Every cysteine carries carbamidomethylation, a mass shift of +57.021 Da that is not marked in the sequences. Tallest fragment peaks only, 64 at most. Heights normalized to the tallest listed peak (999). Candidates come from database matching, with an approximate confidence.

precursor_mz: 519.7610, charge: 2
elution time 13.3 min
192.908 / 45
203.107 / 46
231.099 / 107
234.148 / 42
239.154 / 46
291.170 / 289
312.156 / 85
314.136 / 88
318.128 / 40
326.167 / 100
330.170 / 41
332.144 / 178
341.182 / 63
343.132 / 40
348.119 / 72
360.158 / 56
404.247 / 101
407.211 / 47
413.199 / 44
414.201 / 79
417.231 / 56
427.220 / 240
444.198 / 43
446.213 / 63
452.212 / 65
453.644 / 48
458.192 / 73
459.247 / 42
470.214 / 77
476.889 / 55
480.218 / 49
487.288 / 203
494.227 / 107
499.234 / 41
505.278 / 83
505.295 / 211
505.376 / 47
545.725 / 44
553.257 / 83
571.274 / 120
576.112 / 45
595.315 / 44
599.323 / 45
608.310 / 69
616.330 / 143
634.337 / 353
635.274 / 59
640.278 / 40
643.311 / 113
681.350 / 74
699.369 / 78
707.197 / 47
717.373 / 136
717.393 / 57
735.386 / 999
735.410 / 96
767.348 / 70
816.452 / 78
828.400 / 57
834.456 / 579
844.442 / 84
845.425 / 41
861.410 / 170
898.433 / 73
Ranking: {"GM(+15.99)VTETISGK": 0.99}
Modified residues: oxidation on M2 | Calculated mass: 1037.5063 Da | Intensity explained: 51% | Backbone bonds with an ion: 6 of 9 | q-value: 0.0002 | Observed mass: 1037.507 Da
Assigned peaks: 291.17: y(3), 332.14: internal-TET, 341.18: b(4)-CH4SO, 404.25: y(4), 487.29: y(5)-H2O, 505.30: y(5), 571.27: b(6)-CH4SO, 616.33: y(6)-H2O, 634.34: y(6), 635.27: b(6), 717.37: y(7)-H2O, 735.39: y(7), 816.45: y(8)-H2O, 834.46: y(8)

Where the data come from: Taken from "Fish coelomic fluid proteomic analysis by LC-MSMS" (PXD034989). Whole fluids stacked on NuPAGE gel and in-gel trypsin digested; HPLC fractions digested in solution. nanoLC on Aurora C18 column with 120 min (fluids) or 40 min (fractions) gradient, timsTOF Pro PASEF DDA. The proteins were cleaved with trypsin. Spectra were acquired on timsTOF Pro.